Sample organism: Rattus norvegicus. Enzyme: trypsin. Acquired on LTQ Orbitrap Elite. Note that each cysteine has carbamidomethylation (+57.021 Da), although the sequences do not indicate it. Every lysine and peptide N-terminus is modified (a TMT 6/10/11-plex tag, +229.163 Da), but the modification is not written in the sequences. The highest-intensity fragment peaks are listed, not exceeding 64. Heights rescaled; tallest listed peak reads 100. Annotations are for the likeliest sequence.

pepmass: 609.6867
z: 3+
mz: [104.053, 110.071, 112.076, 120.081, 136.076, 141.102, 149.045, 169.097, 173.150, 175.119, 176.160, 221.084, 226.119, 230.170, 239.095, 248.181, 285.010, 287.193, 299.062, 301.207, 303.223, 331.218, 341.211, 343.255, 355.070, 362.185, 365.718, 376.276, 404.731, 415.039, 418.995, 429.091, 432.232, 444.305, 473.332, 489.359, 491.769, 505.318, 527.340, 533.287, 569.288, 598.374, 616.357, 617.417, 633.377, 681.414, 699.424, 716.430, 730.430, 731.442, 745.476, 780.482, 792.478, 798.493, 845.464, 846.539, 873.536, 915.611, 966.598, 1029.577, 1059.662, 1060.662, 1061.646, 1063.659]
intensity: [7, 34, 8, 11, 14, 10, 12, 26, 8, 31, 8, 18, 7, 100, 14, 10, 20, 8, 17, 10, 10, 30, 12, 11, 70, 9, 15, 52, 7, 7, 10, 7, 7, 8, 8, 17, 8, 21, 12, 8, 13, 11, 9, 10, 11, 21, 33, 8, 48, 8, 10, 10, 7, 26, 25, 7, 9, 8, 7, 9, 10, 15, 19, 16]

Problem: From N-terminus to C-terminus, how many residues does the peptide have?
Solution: Length: 13 residues.

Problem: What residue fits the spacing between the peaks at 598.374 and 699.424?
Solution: Subtraction gives 101.050, which matches the residue mass of threonine (T) (101.048).

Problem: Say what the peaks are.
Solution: 104.05 (M immonium); 230.17 (cleaved tag); 303.22 (a1); 331.22 (b1); 365.72 (y4²⁺); 376.28 (y1); 505.32 (y2); 527.34 (b3); 598.37 (b4); 633.38 (y3); 681.41 (b5-H2O); 699.42 (b5); 730.43 (y4); 780.48 (b6-H2O); 798.49 (b6)

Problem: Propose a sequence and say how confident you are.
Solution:
#1 TPVATVPAMPQEK (very strong)

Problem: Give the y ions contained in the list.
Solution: y1, y2, y3 and y4.

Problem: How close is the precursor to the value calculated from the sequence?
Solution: Expected m/z 609.6865; deviation +0.3 ppm.

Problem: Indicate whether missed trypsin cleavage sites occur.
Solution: None.